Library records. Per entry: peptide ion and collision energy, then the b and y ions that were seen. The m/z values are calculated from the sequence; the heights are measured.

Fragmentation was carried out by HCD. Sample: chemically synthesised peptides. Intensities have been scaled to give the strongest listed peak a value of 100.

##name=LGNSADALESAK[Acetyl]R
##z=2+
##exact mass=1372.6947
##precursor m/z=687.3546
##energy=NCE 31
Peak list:
171.113, 7% <b2>
175.119, 12% <y1>
285.156, 15% <b3>
345.224, 10% <y2>
372.188, 11% <b4>
416.262, 12% <y3>
443.225, 4% <b5>
503.294, 45% <y4>
558.252, 3% <b6>
629.289, 3% <b7>
632.336, 65% <y5>
745.420, 65% <y6>
816.457, 59% <y7>
931.484, 100% <y8>
1002.521, 51% <y9>
1089.553, 35% <y10>
1203.596, 9% <y11>
1260.618, 7% <y12>

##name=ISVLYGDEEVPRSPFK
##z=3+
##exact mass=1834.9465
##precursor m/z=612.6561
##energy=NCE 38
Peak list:
147.113, 15% <y1>
201.123, 37% <b2>
294.181, 3% <y2>
300.192, 28% <b3>
366.214, 3% <y6++>
391.234, 8% <y3>
413.276, 2% <b4>
415.748, 3% <y7++>
478.266, 7% <y4>
480.269, 2% <y8++>
544.790, 8% <y9++>
602.304, 5% <y10++>
630.815, 19% <y11++>
634.367, 5% <y5>
712.346, 26% <y12++>
731.420, 100% <y6>
768.888, 8% <y13++>
830.488, 26% <y7>
959.531, 19% <y8>
1088.573, 17% <y9>
1203.600, 10% <y10>
1260.622, 36% <y11>
1423.685, 14% <y12>
1536.769, 2% <y13>

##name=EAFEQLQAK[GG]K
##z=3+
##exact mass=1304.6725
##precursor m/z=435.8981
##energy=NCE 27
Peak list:
147.113, 19% <y1>
201.087, 16% <b2>
230.648, 5% <y3++>
294.677, 6% <y4++>
348.155, 9% <b3>
351.219, 16% <y5++>
389.251, 33% <y2>
415.248, 8% <y6++>
460.288, 100% <y3>
477.198, 10% <b4>
479.769, 8% <y7++>
553.304, 14% <y8++>
588.346, 56% <y4>
588.822, 2% <y9++>
605.257, 16% <b5>
701.430, 26% <y5>
718.341, 3% <b6>
829.489, 9% <y6>
958.532, 2% <y7>

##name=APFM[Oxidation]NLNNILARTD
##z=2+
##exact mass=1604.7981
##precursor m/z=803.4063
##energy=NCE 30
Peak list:
134.045, 5% <y1>
169.097, 45% <b2>
316.166, 32% <b3>
391.194, 42% <y3>
462.231, 68% <y4>
463.201, 18% <b4>
575.315, 76% <y5>
577.244, 16% <b5>
686.364, 13% <b12++>
688.399, 21% <y6>
690.328, 8% <b6>
719.361, 13% <y12++>
736.888, 8% <b13++>
767.888, 89% <y13++>
802.442, 32% <y7>
916.485, 100% <y8>
1029.569, 34% <y9>
1031.498, 11% <b9>
1143.612, 61% <y10>
1290.647, 29% <y11>
1437.715, 21% <y12>

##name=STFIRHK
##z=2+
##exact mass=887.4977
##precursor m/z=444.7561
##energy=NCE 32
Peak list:
147.113, 22% <y1>
189.087, 28% <b2>
284.172, 10% <y2>
336.155, 4% <b3>
350.716, 28% <y5++>
401.240, 19% <y6++>
440.273, 31% <y3>
449.239, 2% <b4>
553.357, 53% <y4>
605.341, 22% <b5>
700.425, 100% <y5>
742.399, 16% <b6>
801.473, 7% <y6>

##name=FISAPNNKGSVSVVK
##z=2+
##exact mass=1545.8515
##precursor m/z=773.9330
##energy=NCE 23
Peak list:
147.113, 12% <y1>
246.181, 25% <y2>
261.160, 25% <b2>
348.192, 12% <b3>
419.229, 9% <b4>
432.282, 9% <y4>
564.822, 53% <y11++>
600.341, 22% <y12++>
601.812, 9% <b12++>
643.857, 100% <y13++>
675.404, 12% <y7>
700.880, 16% <b14++>
803.499, 3% <y8>
1128.637, 59% <y11>
1202.616, 3% <b12>
1286.706, 25% <y13>
1301.685, 16% <b13>
1400.753, 9% <b14>

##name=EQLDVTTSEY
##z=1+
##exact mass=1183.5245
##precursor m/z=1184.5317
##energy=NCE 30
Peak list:
258.108, 100% <b2>
371.193, 29% <b3>
398.156, 22% <y3>
486.219, 73% <b4>
585.288, 53% <b5>
686.336, 18% <b6>
787.383, 18% <b7>

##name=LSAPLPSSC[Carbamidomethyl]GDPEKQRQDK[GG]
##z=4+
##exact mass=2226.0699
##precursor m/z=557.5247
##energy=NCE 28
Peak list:
131.081, 2% <y1++>
201.123, 11% <b2>
261.156, 3% <y1>
272.160, 2% <b3>
369.213, 8% <b4>
376.183, 1% <y2>
381.535, 1% <y8+++>
482.297, 11% <b5>
492.228, 1% <y11+++>
521.239, 1% <y12+++>
571.799, 28% <y8++>
582.601, 63% <y14+++>
620.295, 6% <y15+++>
629.313, 4% <y9++>
652.646, 17% <y16+++>
657.823, 12% <y10++>
676.325, 12% <y17+++>
705.336, 1% <y18+++>
737.839, 11% <y11++>
781.355, 19% <y12++>
788.401, 3% <y5>
824.871, 22% <y13++>
873.397, 100% <y14++>
916.496, 2% <y6>
929.939, 7% <y15++>
978.466, 4% <y16++>
1142.591, 5% <y8>

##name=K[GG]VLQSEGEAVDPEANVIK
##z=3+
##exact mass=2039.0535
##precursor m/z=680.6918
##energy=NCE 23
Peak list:
147.113, 4% <y1>
260.197, 3% <y2>
342.214, 9% <b2>
359.265, 1% <y3>
385.724, 57% <y7++>
428.730, 3% <b7++>
443.237, 17% <y8++>
455.298, 7% <b3>
473.308, 2% <y4>
492.772, 3% <y9++>
493.251, 24% <b8++>
528.290, 4% <y10++>
528.770, 49% <b9++>
544.345, 4% <y5>
578.304, 20% <b10++>
583.356, 11% <b4>
621.322, 2% <y12++>
635.817, 22% <b11++>
670.388, 5% <b5>
673.388, 5% <y6>
729.360, 2% <y14++>
770.441, 100% <y7>
799.431, 13% <b6>
841.405, 2% <b15++>
856.452, 7% <b7>
885.468, 93% <y8>
890.939, 3% <b16++>
899.465, 9% <y17++>
984.536, 30% <y9>
985.495, 32% <b8>
1055.573, 11% <y10>
1056.532, 43% <b9>
1155.600, 9% <b10>
1241.637, 2% <y12>
1270.627, 11% <b11>

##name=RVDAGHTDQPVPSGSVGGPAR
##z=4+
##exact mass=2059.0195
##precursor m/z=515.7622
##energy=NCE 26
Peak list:
172.108, 2% <y3++>
278.664, 2% <y6++>
327.490, 1% <b9+++>
343.209, 3% <y3>
392.863, 2% <b11+++>
400.230, 10% <y4>
426.702, 4% <b8++>
442.733, 20% <y10++>
457.252, 66% <y5>
490.731, 100% <b9++>
539.257, 14% <b10++>
540.269, 2% <y17+++>
556.320, 6% <y6>
588.791, 54% <b11++>
636.321, 2% <b6>
643.352, 2% <y7>
680.834, 3% <b13++>
700.374, 6% <y8>
709.345, 5% <b14++>
752.861, 14% <b15++>
787.406, 6% <y9>
852.396, 2% <b8>
884.458, 41% <y10>
980.454, 4% <b9>
1176.576, 5% <b11>